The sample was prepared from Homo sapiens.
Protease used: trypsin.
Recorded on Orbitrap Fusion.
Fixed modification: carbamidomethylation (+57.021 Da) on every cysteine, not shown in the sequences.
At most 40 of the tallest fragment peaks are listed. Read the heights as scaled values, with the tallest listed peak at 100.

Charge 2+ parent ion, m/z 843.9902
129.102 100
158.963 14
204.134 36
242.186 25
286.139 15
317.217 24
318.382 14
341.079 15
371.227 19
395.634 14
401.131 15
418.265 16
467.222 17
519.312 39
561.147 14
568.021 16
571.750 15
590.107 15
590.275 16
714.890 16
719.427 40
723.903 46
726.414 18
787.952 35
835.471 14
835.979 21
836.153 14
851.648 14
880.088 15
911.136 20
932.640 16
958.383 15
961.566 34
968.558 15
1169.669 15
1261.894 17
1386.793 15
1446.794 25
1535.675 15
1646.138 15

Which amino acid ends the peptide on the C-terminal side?
Lysine (K).

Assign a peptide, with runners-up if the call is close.
- LKEGANINKSLTTLGK	very high, 98%

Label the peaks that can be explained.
[(129.102, "y1-H2O"), (204.134, "y2"), (242.186, "b2"), (317.217, "y3"), (371.227, "b3"), (418.265, "y4"), (519.312, "y5"), (714.890, "y14-NH3^2+"), (719.427, "y7"), (726.414, "b7"), (835.471, "parent-NH3^2+"), (835.979, "parent-NH3^2+ M+1"), (961.566, "y9"), (968.558, "b9")]

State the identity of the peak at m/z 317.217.
The signal at m/z 317.217 corresponds to y3, namely the last 3 residues (LGK), charge 1+.

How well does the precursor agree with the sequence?
The expected m/z is 843.9911, making the error -1.0 ppm.